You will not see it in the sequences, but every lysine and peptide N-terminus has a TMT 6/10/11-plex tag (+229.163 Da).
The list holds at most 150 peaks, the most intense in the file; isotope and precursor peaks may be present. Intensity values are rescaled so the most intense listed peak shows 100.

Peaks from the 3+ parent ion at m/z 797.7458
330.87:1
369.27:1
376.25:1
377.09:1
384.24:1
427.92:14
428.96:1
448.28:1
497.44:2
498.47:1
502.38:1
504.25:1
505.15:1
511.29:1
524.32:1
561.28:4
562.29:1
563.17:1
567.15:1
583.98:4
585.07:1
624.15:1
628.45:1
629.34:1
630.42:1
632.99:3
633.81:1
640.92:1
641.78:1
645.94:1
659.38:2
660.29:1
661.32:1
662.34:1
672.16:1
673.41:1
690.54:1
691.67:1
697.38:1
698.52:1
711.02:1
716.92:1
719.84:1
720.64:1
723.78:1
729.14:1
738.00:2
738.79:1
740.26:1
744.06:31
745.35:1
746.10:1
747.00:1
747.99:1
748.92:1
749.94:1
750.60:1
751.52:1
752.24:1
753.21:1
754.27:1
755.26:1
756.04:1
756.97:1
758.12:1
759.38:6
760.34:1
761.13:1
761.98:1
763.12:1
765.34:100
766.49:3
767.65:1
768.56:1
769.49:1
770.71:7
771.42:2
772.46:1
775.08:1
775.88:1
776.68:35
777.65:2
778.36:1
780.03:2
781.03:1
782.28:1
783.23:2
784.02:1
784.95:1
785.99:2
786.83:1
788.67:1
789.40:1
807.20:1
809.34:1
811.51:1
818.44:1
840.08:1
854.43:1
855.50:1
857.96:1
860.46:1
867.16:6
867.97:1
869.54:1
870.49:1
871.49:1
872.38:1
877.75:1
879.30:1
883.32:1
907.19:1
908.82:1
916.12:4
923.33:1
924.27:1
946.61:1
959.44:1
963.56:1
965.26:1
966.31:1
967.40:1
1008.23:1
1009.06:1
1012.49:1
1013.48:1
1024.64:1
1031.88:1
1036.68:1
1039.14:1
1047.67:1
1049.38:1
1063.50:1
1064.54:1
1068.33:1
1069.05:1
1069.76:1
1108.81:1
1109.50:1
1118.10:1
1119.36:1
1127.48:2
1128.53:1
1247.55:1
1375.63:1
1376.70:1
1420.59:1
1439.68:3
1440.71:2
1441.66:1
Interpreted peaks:
427.92  y5++
632.99  y9++
916.12  y14++
561.28  b3
583.98  y9-H3PO4++
867.16  y14-H3PO4++
1439.68  b12-H3PO4
765.34  precursor-H3PO4+++
562.29  b3 13C
1440.71  b12-H3PO4 13C
Call: M[Oxidation]ALPPQEDATAS[Phospho]PPRQK - 0.80

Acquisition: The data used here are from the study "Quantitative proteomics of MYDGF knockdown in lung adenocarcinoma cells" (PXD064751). organism=Homo sapiens. Digestion: trypsin. The measurements used Orbitrap Fusion Lumos as the mass spectrometer and CID for fragmentation. Expect fragment mass errors of up to 0.5 m/z.